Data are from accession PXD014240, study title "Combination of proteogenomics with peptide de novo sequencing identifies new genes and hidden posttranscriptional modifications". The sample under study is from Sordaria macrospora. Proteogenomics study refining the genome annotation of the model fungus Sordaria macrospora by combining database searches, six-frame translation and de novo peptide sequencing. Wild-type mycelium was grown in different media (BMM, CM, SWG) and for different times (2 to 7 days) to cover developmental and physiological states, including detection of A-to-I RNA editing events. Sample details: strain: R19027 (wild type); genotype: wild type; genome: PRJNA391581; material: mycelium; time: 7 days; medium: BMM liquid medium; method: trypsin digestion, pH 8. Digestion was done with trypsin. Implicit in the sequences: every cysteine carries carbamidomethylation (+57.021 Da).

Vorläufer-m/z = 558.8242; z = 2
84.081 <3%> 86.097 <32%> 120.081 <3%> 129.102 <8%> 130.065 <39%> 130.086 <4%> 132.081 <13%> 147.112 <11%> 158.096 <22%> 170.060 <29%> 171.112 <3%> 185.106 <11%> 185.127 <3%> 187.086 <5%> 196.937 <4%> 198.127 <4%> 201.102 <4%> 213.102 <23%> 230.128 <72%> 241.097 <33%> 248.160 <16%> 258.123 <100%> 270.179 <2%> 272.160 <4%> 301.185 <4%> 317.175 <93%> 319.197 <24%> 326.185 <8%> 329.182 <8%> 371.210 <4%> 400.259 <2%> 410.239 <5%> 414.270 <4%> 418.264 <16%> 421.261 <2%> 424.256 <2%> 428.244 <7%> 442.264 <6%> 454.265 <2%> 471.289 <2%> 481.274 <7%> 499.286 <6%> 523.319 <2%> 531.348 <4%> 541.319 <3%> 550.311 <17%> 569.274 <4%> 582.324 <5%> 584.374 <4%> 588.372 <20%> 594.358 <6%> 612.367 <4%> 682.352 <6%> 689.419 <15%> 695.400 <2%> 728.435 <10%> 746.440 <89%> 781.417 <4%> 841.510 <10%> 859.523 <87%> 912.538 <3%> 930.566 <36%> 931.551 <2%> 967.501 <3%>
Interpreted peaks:
147.11: y1 +K
248.16: y2 +T
319.20: y3 +A
418.26: y4 +V
531.35: y5 +L
588.37: y6 +G
689.42: y7 +T
746.44: y8 +G
859.52: y9 +I
930.57: y10 +A
258.12: b2 +WA
371.21: b3 +I
129.10: y1-H2O
130.09: y1-NH3
301.19: y3-H2O
400.26: y4-H2O
728.44: y8-H2O
841.51: y9-H2O
421.26: y9-H2O 2+
230.13: a2
550.31: p-NH3 2+
171.11: int. IG
185.13: int. AI
270.18: int. GLV
272.16: int. IGT
329.18: int. IGTG
84.08: imm. K-NH3
86.10: imm. L/I
Proposed peptides:
1. WAIGTGLVATK, probability 99%
Mods: none; Elemental formula: C52H85N13O14; Calculated mass: 1115.6339 Da; Explained intensity: 61%; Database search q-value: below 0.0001; Organism: Sordaria macrospora; Neutral mass: 1115.634 Da